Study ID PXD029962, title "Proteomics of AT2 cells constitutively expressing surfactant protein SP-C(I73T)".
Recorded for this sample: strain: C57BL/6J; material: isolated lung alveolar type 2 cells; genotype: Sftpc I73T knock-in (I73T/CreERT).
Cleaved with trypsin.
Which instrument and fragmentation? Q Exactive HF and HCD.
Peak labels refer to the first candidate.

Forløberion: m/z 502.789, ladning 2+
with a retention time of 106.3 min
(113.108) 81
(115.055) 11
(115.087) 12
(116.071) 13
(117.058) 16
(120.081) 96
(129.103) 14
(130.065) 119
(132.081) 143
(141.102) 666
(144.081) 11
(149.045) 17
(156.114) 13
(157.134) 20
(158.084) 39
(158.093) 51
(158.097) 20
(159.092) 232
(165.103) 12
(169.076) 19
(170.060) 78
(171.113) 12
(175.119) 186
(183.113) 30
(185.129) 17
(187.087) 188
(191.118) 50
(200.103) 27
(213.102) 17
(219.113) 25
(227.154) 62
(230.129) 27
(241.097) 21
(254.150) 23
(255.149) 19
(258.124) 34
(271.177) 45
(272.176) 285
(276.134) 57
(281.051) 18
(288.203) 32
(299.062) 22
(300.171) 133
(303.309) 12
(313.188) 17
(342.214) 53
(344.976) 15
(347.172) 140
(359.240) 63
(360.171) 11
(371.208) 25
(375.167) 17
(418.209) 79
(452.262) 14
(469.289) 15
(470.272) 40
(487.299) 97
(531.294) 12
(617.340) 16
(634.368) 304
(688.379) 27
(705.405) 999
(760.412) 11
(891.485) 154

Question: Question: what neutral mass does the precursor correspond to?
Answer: It comes to 1003.563 Da, via (m/z − 1.00728) × 2.

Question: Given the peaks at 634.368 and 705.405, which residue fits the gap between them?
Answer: The gap equals 71.037 and corresponds to alanine (A), which has a residue mass of 71.037.

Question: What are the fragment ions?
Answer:
| m/z | ion |
|---|---|
| 175.119 | y1 |
| 288.203 | y2 |
| 359.240 | y3 |
| 487.299 | y4 |
| 634.368 | y5 |
| 705.405 | y6 |
| 891.485 | y7 |
| 300.171 | b2 |
| 371.208 | b3 |
| 158.093 | y1-17 |
| 271.177 | y2-17 |
| 342.214 | y3-17 |
| 469.289 | y4-18 |
| 470.272 | y4-17 |
| 617.340 | y5-17 |
| 688.379 | y6-17 |
| 272.176 | a2 |
| 157.134 | internal AL-28 |
| 185.129 | internal AL |
| 191.118 | internal AF-28 |
| 200.103 | internal QA |
| 219.113 | internal AF |
| 230.129 | internal WA-28 |
| 258.124 | internal WA |
| 276.134 | internal FQ |
| 313.188 | internal QAL |
| 347.172 | internal AFQ |
| 418.209 | internal AFQA |
| 120.081 | imm F |
| 159.092 | imm W |

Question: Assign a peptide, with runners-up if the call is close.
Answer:
- LWAFQALR: 99%

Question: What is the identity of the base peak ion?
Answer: At m/z 705.405: y6, corresponding to the last 6 residues (AFQALR), charge 1+.